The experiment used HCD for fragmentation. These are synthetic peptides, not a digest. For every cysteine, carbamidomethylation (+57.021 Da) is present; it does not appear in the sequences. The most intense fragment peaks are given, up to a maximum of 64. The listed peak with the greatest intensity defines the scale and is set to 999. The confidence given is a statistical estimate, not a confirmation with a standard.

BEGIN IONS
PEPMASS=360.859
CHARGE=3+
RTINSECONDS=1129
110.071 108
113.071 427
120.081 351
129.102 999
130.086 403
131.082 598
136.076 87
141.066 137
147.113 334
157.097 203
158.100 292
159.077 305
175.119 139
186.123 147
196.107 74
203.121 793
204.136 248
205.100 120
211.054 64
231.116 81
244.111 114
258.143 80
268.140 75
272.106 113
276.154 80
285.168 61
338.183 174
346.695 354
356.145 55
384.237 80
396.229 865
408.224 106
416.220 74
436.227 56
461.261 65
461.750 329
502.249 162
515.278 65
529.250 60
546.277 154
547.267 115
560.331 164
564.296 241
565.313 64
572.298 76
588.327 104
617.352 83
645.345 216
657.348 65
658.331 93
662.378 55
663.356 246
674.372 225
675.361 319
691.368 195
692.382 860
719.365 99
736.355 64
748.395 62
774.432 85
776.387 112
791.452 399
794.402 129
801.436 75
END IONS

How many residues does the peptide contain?
10 amino acid residues.

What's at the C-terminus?
The residue is lysine (K).

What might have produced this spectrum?
GTMVQRGFGK (0.99)

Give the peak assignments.
147.113: y1, 204.136: y2, 408.224: y4, 692.382: y6, 346.695: y6 2+, 791.452: y7, 396.229: y7 2+, 461.750: y8 2+, 159.077: b2, 129.102: y1-H2O, 130.086: y1-NH3, 186.123: y2-H2O, 675.361: y6-NH3, 338.183: y6-NH3 2+, 774.432: y7-NH3, 141.066: b2-H2O, 272.106: b3-H2O, 131.082: a2, 203.121: int MV-CO, 231.116: int MV, 285.168: int QR, 384.237: int VQR, 515.278: int MVQR, 120.081: F immonium

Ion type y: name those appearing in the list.
y1, y2, y4, y6, y7 and y8.

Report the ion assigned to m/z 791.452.
Ion y7 is the peak at m/z 791.452: the last 7 residues (VQRGFGK), charge 1+.